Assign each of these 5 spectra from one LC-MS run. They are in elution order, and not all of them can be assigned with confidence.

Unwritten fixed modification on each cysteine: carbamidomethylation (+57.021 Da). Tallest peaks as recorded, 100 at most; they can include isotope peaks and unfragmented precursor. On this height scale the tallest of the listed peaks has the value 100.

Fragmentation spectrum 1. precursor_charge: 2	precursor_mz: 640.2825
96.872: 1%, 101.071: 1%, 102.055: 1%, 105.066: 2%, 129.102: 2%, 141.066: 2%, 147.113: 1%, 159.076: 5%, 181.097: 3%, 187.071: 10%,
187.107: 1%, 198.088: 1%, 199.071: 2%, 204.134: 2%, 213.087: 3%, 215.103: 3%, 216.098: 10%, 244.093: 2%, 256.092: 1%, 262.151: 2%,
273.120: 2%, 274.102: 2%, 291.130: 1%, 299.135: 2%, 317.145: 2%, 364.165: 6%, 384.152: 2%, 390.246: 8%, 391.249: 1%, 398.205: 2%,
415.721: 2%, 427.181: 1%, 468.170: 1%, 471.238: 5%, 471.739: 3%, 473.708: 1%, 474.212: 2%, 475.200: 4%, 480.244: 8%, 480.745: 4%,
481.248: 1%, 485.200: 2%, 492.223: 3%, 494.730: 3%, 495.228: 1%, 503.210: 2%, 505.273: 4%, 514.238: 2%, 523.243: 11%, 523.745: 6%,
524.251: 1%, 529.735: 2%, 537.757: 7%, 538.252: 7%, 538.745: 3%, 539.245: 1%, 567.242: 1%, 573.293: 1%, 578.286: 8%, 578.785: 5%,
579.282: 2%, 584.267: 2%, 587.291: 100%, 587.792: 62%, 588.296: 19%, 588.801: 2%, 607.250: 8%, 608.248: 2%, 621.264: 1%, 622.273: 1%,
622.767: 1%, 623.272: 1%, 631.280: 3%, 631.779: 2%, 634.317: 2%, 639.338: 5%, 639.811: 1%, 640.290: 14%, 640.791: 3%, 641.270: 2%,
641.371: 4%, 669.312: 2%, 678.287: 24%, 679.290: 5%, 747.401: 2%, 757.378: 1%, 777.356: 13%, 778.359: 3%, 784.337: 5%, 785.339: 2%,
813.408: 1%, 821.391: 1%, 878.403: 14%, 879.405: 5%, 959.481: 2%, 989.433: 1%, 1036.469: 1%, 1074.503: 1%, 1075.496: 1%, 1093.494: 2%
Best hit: not identified
Observed mass: 1278.550 Da

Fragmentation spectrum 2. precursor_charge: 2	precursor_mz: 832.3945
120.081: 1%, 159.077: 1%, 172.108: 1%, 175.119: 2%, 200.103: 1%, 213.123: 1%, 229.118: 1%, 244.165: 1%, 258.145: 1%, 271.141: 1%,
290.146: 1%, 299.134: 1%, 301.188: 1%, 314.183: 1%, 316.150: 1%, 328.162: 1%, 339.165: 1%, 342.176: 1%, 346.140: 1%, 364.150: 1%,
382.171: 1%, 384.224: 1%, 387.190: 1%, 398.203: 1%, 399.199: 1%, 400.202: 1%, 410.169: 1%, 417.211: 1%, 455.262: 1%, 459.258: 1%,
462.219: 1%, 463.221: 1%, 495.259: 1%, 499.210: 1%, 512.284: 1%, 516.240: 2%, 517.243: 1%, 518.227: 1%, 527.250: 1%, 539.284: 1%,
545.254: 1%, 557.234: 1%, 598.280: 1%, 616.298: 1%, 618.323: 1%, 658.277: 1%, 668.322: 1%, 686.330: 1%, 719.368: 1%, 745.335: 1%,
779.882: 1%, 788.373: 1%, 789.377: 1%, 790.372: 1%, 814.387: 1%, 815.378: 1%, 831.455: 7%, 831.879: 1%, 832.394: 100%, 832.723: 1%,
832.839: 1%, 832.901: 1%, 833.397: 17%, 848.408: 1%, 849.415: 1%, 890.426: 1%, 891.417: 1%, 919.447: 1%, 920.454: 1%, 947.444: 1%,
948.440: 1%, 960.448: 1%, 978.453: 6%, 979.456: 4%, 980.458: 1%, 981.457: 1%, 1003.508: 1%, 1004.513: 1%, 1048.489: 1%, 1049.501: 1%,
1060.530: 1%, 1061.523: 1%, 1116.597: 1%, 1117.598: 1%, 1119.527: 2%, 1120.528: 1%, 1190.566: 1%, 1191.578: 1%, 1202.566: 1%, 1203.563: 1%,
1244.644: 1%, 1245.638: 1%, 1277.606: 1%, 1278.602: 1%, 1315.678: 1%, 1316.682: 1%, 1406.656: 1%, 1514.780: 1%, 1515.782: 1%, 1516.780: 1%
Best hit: SAVESAAEAETRPSTSA
Est. probability: 99%
Runners-up: none found
PTMs: none
Calculated monoisotopic mass: 1662.7697 Da
Mass error: +2.9 ppm
Share of listed intensity explained: 65%
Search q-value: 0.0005
Observed mass: 1662.774 Da
Order taken from the database: S1-A2, P13-A17
Interpreted peaks:
  462.219 y5
  618.323 y6
  719.368 y7
  848.408 y8
  919.447 y9
  1048.489 y10
  1119.527 y11
  1190.566 y12
  1277.606 y13
  159.077 b2
  258.145 b3
  387.190 b4
  545.254 b6
  616.298 b7
  745.335 b8
  1202.566 b12
  516.240 y10-17^2+
  527.250 b6-18
  598.280 b7-18
  832.394 p^2+
  316.150 internal-VES
  463.221 y5 M+1
  832.901 p^2+ M+1
  849.415 y8 M+1
  920.454 y9 M+1
  1049.501 y10 M+1
  1120.528 y11 M+1
  1191.578 y12 M+1
  1203.563 b12 M+1
  1278.602 y13 M+1

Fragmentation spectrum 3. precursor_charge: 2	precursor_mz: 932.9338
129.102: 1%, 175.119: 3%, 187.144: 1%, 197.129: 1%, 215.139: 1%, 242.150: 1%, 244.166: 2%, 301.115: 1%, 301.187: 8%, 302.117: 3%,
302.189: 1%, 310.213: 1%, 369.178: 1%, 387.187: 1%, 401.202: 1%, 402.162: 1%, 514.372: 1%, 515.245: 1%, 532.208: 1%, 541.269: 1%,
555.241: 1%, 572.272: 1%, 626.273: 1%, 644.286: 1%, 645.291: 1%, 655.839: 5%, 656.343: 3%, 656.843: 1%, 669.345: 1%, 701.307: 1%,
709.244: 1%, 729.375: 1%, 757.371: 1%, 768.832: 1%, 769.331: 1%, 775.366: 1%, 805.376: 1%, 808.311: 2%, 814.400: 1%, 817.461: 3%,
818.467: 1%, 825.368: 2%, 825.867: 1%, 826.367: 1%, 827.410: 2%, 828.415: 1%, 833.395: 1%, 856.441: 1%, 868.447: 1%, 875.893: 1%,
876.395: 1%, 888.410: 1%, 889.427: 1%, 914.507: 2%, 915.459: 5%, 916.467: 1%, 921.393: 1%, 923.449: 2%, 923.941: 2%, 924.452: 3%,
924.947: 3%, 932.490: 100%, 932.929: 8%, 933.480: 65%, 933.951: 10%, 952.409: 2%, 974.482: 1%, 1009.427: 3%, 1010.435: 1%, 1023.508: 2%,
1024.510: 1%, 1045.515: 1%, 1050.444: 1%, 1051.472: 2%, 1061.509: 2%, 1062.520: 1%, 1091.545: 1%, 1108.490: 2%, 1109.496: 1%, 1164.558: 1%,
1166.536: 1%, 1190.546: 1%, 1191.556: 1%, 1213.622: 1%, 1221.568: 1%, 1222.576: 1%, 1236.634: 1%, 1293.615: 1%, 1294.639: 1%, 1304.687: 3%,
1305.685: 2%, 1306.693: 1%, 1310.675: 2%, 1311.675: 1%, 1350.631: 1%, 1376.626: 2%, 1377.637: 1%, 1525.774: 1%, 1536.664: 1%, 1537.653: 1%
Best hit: ITLCGEESFGTGSNHVR isolated at M+1
Est. probability: 90%
Runners-up: none found
PTMs: only the fixed ones
Calculated monoisotopic mass: 1862.8581 Da
Share of listed intensity explained: 9%
Observed mass: 1863.853 Da (M+1 peak)
Order taken from the database: G5-E6, G10-T11, G12-V16
Interpreted peaks:
  175.119 y1
  669.345 y6
  827.410 y8
  974.482 y9
  1061.509 y10
  1190.546 y11
  1376.626 y13
  1536.664 y14
  768.832 y14^2+
  825.368 y15^2+
  875.893 y16^2+
  215.139 b2
  197.129 b2-18
  310.213 b3-18
  187.144 a2
  769.331 y14^2+ M+1
  825.867 y15^2+ M+1
  826.367 y15^2+ M+2
  828.415 y8 M+1
  876.395 y16^2+ M+1
  1062.520 y10 M+1
  1191.556 y11 M+1
  1377.637 y13 M+1

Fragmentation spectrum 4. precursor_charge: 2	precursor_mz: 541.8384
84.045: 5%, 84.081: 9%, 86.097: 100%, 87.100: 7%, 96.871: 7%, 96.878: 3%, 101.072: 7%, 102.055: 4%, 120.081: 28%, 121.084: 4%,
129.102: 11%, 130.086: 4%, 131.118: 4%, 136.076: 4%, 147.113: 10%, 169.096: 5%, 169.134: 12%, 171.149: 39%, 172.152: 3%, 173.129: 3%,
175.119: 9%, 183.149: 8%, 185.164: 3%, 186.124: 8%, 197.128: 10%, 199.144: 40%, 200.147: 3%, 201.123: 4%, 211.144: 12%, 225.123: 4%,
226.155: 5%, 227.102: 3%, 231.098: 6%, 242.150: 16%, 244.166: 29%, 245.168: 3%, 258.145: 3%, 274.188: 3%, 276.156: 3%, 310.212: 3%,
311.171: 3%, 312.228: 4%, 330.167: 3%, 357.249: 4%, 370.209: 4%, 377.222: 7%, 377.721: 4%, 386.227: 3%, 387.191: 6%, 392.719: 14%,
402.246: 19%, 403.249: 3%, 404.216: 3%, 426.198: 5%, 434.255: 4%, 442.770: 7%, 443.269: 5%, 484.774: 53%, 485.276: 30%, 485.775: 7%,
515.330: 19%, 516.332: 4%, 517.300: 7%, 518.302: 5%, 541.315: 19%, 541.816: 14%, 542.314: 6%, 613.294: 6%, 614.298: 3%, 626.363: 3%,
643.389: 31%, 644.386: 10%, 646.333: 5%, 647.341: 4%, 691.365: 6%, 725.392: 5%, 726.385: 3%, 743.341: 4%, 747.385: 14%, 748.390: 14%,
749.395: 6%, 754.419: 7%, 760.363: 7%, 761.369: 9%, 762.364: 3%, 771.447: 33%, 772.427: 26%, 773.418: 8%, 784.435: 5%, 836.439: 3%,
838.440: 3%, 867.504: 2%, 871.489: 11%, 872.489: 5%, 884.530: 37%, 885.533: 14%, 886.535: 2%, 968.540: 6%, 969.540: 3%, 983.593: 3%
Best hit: VVIQQLGAVR
Est. probability: 99%
Runners-up: none found
PTMs: none
Calculated monoisotopic mass: 1081.6608 Da
Mass error: +1.4 ppm
Share of listed intensity explained: 43%
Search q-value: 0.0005
Observed mass: 1081.662 Da
Order taken from the database: G7-A8
Interpreted peaks:
  175.119 y1
  274.188 y2
  402.246 y4
  515.330 y5
  643.389 y6
  771.447 y7
  386.227 y7^2+
  884.530 y8
  442.770 y8^2+
  983.593 y9
  199.144 b2
  312.228 b3
  626.363 y6-17
  754.419 y7-17
  867.504 y8-17
  434.255 y8-17^2+
  171.149 a2
  242.150 internal-IQ
  370.209 internal-IQQ
  84.045 imm(Q-17)
  86.097 imm(L/I)
  101.072 imm(Q)
  87.100 imm(L/I) M+1
  172.152 a2 M+1
  200.147 b2 M+1
  403.249 y4 M+1
  443.269 y8^2+ M+1
  516.332 y5 M+1
  885.533 y8 M+1
  886.535 y8 M+2

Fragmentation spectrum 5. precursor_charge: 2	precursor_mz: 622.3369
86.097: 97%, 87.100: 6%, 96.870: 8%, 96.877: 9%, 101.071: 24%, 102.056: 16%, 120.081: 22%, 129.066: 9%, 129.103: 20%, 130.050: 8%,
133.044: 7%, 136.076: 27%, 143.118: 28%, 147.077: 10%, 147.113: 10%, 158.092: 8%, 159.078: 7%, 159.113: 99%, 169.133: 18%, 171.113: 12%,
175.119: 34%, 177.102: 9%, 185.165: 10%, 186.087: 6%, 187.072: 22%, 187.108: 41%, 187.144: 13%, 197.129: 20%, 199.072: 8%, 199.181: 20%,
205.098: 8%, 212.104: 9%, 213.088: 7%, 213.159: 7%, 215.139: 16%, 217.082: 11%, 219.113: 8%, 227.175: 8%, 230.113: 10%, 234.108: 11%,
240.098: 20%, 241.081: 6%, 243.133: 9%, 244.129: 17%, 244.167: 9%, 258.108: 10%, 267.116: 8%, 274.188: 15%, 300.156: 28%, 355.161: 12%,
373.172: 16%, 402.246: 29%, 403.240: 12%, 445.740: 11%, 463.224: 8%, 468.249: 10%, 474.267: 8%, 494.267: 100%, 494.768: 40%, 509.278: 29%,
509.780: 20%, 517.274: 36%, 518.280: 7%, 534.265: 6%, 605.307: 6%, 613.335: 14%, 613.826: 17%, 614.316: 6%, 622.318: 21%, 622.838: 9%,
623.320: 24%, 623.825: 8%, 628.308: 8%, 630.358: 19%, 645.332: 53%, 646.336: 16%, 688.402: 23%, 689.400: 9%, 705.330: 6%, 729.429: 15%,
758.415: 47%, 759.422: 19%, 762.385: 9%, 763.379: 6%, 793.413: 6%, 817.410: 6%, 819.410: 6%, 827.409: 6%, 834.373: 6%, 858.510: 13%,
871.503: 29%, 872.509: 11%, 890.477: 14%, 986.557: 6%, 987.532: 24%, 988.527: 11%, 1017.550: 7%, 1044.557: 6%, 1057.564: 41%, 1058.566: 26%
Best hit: SVGELLQN(+0.98)QVR
Est. probability: 95%
Runners-up: none found
PTMs: deamidation on N8
Calculated monoisotopic mass: 1242.6568 Da
Mass error: +2.0 ppm
Share of listed intensity explained: 49%
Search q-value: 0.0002
Observed mass: 1242.659 Da
Order taken from the database: S1-V2
Interpreted peaks:
  175.119 y1
  274.188 y2
  402.246 y3
  517.274 y4
  645.332 y5
  758.415 y6
  871.503 y7
  1057.564 y9
  187.108 b2
  244.129 b3
  373.172 b4
  158.092 y1-17
  628.308 y5-17
  355.161 b4-18
  468.249 b5-18
  159.113 a2
  613.335 p-18^2+
  613.826 p-17^2+
  159.078 internal-GE-28
  187.072 internal-GE
  199.181 internal-LL-28
  215.139 internal-EL-28
  227.175 internal-LL
  243.133 internal-EL
  300.156 internal-GEL
  86.097 imm(L/I)
  101.071 imm(Q)
  102.056 imm(E)
  87.100 imm(L/I) M+1
  518.280 y4 M+1
  646.336 y5 M+1
  759.422 y6 M+1
  872.509 y7 M+1
  1058.566 y9 M+1

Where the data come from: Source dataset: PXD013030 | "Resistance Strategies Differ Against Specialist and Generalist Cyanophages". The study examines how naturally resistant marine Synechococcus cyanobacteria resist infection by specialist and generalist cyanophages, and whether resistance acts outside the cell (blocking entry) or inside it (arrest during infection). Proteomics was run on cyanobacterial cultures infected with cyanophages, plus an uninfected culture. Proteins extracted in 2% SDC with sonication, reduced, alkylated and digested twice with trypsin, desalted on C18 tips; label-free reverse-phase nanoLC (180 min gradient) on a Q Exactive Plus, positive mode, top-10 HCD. Experimental condition: organism: Synechococcus; treatment: cyanophage infection. Enzyme used for proteolysis: trypsin. MS/MS fragmentation: HCD.